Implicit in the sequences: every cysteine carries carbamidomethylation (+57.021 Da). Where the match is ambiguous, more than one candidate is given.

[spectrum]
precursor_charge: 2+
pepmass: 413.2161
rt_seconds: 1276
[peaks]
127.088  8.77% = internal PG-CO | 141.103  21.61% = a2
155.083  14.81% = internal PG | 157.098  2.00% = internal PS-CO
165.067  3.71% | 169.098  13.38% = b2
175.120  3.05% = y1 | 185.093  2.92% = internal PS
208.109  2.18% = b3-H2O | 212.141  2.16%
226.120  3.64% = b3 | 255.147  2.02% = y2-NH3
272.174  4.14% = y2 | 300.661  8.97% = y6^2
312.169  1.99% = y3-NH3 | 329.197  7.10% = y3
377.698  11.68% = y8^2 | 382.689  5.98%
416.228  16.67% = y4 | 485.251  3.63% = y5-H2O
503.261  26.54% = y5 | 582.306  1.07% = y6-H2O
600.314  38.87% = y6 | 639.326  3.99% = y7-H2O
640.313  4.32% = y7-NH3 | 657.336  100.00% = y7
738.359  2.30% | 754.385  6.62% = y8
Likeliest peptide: APGPSSGPR, almost certain
PTMs: none; Chemical formula: C34H56N12O12; Precursor error: +4.3 ppm; Cleavages seen: 8 of 8; Taxon: Homo sapiens; Measured neutral mass: 824.418 Da

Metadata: The biological material was derived from Homo sapiens. Cleaved with trypsin. The fragmentation method was HCD.